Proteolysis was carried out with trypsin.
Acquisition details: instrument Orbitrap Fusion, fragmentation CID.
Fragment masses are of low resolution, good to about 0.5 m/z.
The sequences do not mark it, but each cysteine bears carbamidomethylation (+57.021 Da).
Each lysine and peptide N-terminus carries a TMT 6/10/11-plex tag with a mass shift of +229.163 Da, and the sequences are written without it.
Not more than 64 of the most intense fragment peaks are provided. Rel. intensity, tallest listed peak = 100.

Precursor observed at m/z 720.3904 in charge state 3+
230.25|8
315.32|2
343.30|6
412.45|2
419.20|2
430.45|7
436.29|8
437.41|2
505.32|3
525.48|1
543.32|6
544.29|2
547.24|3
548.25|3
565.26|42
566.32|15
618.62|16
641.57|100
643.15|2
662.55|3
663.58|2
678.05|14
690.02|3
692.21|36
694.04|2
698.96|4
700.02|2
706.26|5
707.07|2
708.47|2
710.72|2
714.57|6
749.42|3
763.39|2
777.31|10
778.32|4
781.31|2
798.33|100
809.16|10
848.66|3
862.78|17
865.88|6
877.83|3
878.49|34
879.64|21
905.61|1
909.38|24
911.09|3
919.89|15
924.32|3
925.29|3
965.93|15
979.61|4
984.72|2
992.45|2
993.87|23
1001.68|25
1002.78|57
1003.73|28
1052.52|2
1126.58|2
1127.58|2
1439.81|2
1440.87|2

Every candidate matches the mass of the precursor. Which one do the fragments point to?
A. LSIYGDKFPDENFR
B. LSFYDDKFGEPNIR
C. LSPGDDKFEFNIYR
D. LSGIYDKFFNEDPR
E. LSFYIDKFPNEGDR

A; LSIYGDKFPDENFR.

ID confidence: almost certain, 99%
Ions assigned:
* 641.57 = y8^2
* 798.33 = b10^2
* 565.26 = y4
* 692.21 = b8^2
* 878.49 = b6
* 909.38 = y13^2
* 879.64 = b6 isotope
* 862.78 = b11^2
* 618.62 = b7^2
* 919.89 = b12^2
* 566.32 = y4 isotope
* 777.31 = y6
* 809.16 = y11^2
* 436.29 = y3
* 430.45 = b2
* 543.32 = b3
* 343.30 = b1
* 714.57 = parent-H2O^3
* 778.32 = y6 isotope
* 698.96 = y9^2
* 547.24 = y4-H2O
* 690.02 = y9-H2O^2
* 924.32 = y7
* 315.32 = a1
* 437.41 = y3 isotope
* 544.29 = b3 isotope